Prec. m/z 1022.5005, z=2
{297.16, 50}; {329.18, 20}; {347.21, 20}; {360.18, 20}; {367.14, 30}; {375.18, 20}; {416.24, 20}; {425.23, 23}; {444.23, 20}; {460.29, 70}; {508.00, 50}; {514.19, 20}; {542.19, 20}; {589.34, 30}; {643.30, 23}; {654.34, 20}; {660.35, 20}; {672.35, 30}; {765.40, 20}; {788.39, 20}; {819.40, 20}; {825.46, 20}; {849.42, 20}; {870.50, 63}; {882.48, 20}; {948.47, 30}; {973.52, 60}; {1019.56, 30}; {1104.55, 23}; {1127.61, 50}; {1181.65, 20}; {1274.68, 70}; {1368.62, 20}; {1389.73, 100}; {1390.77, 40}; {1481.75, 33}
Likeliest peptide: S[+79.9663]LNFLDFEQPIAELEAK - probable
Modifications: phosphorylation on S1
Molecular formula: C90H139N20O32P
Theoretical neutral mass: 2042.9602 Da
Precursor mass error: +12.8 ppm
Share of listed intensity explained: 45%
Bond coverage: 6 of 16
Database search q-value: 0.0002
Source protein: Acetyl-coenzyme A carboxylase carboxyl transferase subunit alpha (accA, P0ABD6)
Order not shown by the fragments: S1-F4, L5-D6, E8-Q9, P10-I11, A12-E13, L14-K17
Fragment assignments: 460.29 = y4, 1274.68 = y11, 870.50 = y8, 973.52 = prec-H3PO4²⁺, 297.16 = b3-H3PO4, 1127.61 = y10, 672.35 = b6-H3PO4, 367.14 = a3, 329.18 = y3-H2O, 444.23 = b4-H3PO4, 542.19 = b4, 660.35 = y6, 819.40 = b7-H3PO4

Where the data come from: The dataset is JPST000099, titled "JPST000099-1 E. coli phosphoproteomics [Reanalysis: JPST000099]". The sample was prepared from Escherichia coli. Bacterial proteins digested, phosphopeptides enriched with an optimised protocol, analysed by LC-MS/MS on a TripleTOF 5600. The sample: extract: phosphopeptide enrichment. Peptides were generated by digestion with trypsin. Run on TripleTOF 5600.